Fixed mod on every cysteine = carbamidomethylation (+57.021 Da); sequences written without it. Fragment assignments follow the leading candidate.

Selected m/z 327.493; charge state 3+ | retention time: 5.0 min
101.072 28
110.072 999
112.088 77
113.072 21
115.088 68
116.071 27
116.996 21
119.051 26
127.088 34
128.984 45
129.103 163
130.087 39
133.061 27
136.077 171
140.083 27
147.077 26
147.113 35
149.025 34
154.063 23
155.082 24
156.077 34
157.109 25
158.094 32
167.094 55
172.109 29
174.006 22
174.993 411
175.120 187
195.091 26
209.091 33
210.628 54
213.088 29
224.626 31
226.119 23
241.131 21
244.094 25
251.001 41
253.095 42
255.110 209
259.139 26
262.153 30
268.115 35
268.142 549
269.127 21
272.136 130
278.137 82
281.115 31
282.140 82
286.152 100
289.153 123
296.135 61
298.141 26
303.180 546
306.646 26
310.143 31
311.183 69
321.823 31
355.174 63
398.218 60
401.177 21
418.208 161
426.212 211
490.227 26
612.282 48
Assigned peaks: {"110.072": "immonium H", "303.180": "y2+", "426.212": "b4+", "255.110": "b2-NH3+", "175.120": "y1+", "418.208": "y3+", "272.136": "b2+", "289.153": "y7+++", "286.152": "y2-NH3+", "282.140": "b5++", "278.137": "y4++", "112.088": "immonium R-NH3", "311.183": "int RPG", "355.174": "y6++", "398.218": "a4+", "612.282": "y5+", "253.095": "int HD", "127.088": "int PG-CO", "158.094": "y1-NH3+", "321.823": "parent-NH3+++", "101.072": "immonium Q", "306.646": "y5++", "157.109": "y1-H2O+", "244.094": "int DQ", "155.082": "int PG", "401.177": "y3-NH3+", "269.127": "y4-H2O++"}
Best hit: DRPGHDQR, 0.99
Molecular formula: C38H61N17O14
Theoretical neutral mass: 979.4584 Da
Backbone bonds with an ion: 7 of 7
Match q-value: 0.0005
Precursor neutral mass: 979.457 Da
Order taken from the database: none

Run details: Proteins were proteolysed with trypsin. MS/MS on Q Exactive HF, fragmentation by HCD.